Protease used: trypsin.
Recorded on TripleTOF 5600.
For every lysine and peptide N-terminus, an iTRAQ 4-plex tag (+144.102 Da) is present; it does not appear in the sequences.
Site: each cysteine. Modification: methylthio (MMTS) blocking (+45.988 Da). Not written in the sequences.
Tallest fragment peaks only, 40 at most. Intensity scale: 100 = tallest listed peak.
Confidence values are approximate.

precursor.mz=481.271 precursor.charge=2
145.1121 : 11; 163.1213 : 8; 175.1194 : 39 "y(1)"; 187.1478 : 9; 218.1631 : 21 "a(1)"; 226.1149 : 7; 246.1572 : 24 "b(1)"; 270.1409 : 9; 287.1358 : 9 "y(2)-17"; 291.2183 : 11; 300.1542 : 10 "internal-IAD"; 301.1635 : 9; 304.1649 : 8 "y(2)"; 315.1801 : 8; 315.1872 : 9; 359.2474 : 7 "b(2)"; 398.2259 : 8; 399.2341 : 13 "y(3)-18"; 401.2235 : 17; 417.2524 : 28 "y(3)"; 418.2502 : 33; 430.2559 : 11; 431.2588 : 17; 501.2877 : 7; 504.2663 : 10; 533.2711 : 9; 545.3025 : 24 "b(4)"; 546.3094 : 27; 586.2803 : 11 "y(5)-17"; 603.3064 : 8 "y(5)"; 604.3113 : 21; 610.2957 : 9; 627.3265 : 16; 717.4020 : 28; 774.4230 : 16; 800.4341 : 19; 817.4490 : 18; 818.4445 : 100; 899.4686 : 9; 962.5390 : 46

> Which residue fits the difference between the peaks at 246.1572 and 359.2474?
The gap comes to 113.0902. The residue that fits is leucine or isoleucine (L/I), residue mass 113.0841.

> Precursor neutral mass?
960.527 Da [(m/z − 1.00728) × 2].

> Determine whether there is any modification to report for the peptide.
No, none.

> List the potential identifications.
TIADLER, 98%

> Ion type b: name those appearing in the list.
b1, b2 and b4.

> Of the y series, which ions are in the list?
y1, y2, y3 and y5.

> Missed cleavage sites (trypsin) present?
None present.